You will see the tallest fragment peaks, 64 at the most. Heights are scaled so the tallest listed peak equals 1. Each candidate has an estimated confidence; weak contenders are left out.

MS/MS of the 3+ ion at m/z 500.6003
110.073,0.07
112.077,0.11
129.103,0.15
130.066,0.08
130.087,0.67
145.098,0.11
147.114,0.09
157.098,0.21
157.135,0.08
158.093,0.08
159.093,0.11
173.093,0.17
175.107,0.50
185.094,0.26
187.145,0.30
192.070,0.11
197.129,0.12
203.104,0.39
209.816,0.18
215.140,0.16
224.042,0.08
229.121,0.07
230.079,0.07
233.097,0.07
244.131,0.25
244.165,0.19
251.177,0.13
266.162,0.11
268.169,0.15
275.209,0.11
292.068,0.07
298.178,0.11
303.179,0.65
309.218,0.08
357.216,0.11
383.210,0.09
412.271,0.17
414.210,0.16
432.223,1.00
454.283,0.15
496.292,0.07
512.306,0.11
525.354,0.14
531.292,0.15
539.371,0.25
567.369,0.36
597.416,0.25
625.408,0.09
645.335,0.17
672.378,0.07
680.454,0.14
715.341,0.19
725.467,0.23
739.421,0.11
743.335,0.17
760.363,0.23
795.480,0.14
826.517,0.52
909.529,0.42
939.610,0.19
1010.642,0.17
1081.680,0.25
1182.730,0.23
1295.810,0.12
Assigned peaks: 147.114 is y1 +K; 244.165 is y2 +P; 672.378 is y5 +IEW; 715.341 is b7; 129.103 is y1-H2O; 130.087 is y1-NH3; 159.093 is immonium W
Best hit: LRDSGADLIEWPK, highly likely, 90%
Mods: none; Chemical formula: C67H106N18O21; Error: +0.7 ppm; Explained intensity: 12%; Bonds covered: 4 of 12; From protein: Uroporphyrinogen-III C-methyltransferase (nasF, P42437); Residues: 274-286; Species: Bacillus subtilis; Precursor neutral mass: 1498.779 Da

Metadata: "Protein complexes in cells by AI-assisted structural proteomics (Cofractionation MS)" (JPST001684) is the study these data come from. Biological source: Bacillus subtilis subsp. subtilis str. 168. Sample details: strain: 168. Protease used: trypsin. MS used: Q Exactive.